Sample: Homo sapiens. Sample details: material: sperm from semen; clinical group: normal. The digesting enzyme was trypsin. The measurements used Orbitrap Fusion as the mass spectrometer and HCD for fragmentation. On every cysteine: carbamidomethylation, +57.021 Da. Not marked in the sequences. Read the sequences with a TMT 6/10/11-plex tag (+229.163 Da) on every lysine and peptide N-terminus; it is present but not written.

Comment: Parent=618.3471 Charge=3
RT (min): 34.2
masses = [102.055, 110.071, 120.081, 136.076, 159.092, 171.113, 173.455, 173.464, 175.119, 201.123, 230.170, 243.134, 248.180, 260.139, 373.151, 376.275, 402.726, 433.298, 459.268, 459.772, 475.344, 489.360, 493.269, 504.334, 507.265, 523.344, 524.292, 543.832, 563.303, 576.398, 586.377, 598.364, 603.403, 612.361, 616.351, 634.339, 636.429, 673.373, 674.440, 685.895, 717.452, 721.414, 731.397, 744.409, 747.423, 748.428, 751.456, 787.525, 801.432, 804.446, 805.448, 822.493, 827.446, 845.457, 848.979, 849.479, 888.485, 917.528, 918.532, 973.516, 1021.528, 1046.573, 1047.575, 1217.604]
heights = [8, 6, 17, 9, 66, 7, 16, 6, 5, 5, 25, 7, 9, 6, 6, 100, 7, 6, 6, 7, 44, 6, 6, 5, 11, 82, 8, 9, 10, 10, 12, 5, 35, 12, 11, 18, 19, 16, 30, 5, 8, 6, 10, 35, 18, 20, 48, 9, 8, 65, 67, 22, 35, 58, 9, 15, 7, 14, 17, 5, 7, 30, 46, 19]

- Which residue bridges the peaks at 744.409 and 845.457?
  The gap amounts to 101.048; the matching residue is threonine (T) at residue mass 101.048.

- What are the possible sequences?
  LASDGATWADIFK - 99%

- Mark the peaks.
  376.28 = y1; 523.34 = y2; 636.43 = y3; 751.46 = y4; 822.49 = y5; 616.35 = b4; 673.37 = b5; 744.41 = b6; 845.46 = b7; 1217.60 = b10; 827.45 = b7-H2O; 373.15 = int(WAD); 120.08 = immonium F; 159.09 = immonium W; 230.17 = cleaved tag

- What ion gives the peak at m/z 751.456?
  mz=751.456; ion=y4; description=the last 4 residues (DIFK), charge 1+

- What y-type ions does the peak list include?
  y1, y2, y3, y4 and y5.

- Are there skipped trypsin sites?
  No missed cleavages.

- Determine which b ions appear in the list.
  b4, b5, b6, b7 and b10.